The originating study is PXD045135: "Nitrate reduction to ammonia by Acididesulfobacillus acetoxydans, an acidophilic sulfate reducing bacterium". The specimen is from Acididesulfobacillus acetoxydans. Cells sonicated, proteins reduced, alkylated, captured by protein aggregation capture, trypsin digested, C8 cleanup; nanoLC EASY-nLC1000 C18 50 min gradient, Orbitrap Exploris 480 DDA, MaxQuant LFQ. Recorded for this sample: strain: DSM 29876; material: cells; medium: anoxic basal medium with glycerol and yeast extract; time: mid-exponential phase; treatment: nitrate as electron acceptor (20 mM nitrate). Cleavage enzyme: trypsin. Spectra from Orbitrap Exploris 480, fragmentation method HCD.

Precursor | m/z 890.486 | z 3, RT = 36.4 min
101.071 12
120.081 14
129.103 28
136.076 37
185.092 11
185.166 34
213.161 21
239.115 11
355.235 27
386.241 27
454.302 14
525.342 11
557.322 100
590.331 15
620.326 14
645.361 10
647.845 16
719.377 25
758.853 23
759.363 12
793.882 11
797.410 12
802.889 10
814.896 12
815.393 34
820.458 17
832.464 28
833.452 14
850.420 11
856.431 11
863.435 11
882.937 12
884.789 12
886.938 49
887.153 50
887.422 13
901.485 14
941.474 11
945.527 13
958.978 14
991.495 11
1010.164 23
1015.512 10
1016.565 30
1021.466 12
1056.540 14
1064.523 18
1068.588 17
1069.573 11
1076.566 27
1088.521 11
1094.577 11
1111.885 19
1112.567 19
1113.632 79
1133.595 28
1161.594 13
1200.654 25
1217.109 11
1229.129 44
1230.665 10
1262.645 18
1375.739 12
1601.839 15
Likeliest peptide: IVSFLEKNHPEIEGMLLEVSQTR
Confidence: 90%
Chemical formula: C118H193N31O37S
Calculated monoisotopic mass: 2668.3894 Da
Backbone bonds with an ion: 10 of 22
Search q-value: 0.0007
Protein: Phosphate propanoyltransferase (DEACI_1946, A0A8S0WGY3)
Position in protein: 326-348
Order not shown by the fragments: I1-V2, S3-H9, P10-E11, V19-R23
Peak annotations:
mz,ion
1229.13,y(21)++
185.17,a(2)+
832.46,y(7)+
1133.60,y(10)+
1076.57,y(9)+
719.38,y(6)+
213.16,b(2)+
1262.65,y(11)+
1068.59,b(9)+
647.85,b(11)++
1601.84,y(14)+
590.33,y(5)+
120.08,Imm-F
945.53,y(8)+
884.79,prec-NH3+++
101.07,Imm-Q
1375.74,y(12)+
797.41,b(14)++
Probable second peptide in the scan: LIQVAGPAGEGTYVLSPPVASYLPAAK/3 at m/z 890.50, with b(3)+ 355.24, y(4)+ 386.24, b(4)+ 454.30, b(5)+ 525.34, y(8)+ 820.46, y(11)+ 1113.63